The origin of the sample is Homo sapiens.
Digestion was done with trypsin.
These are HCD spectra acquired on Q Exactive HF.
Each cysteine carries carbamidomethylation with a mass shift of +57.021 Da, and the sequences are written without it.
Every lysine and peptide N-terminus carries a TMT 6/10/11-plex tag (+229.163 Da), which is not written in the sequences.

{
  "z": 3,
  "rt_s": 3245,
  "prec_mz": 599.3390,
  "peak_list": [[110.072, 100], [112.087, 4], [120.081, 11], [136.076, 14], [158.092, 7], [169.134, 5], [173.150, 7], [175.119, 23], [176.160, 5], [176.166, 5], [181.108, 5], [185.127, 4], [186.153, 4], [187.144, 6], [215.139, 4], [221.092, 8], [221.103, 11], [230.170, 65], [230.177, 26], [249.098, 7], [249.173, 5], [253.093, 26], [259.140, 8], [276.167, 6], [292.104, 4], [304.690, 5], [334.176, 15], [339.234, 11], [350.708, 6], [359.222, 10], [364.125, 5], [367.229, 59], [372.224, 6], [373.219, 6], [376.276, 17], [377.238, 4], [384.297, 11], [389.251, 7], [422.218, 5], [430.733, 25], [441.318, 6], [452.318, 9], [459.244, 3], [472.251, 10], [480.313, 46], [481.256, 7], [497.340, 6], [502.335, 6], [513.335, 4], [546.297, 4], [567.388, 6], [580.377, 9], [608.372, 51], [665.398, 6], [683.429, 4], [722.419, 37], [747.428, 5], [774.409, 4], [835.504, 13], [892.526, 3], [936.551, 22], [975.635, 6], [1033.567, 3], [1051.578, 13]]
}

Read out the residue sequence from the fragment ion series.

Taking the precursor at m/z 599.3390 with its charge of 3+, we get a neutral mass of 1794.995 Da.

y ladder, starting at 19.018 for water plus a proton, read from the C-terminus:
y1 175.119: +156.101 = R
y2 276.167: +101.048 = T
y3 389.251: +113.084 = L/I
y4 502.335: +113.084 = L/I
y5 665.398: +163.063 = Y
y6 722.419: +57.021 = G
y7 835.504: +113.085 = L/I
y8 936.551: +101.047 = T
y9 1051.578: +115.027 = D
Whole peptide (MH+) minus the last y ion: 744.42 = a gap, left open

b ladder from the N-terminus, baseline proton = 1.007:
b1 367.229: +366.222 = H with the terminal +229.16
b2 480.313: +113.084 = L/I
b3 608.372: +128.059 = Q

From b 608.372, y 1051.578 and the neutral mass: 137.06 = H

The matched peptide is HIQHDTIGYLLTR, calculated mass 1794.994 Da. Note that the steps do not separate L from I.

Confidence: 0.99
Labelled peaks: {"H immonium": 110.072, "whole tag": 230.170, "b(1)+": 367.229, "b(3)+": 608.372, "b(2)+": 480.313, "y(6)+": 722.419, "internal HD": 253.093, "b(5)++": 430.733, "y(1)+": 175.119, "y(8)+": 936.551, "internal IGY": 334.176, "Y immonium": 136.076, "y(7)+": 835.504, "y(9)+": 1051.578, "a(1)+": 339.234, "b(6)-H2O++": 472.251, "a(2)+": 452.318, "a(3)+": 580.377, "y(2)-NH3+": 259.140, "internal GY": 221.092, "y(1)-NH3+": 158.092, "b(6)++": 481.256, "y(3)+": 389.251, "y(2)+": 276.167, "y(5)+": 665.398, "y(3)-NH3+": 372.224, "y(4)+": 502.335, "b(4)++": 373.219, "internal TI-CO": 187.144, "b(3)++": 304.690, "b(5)-NH3++": 422.218, "internal TI": 215.139, "R-NH3 immonium": 112.087, "y(9)-H2O+": 1033.567}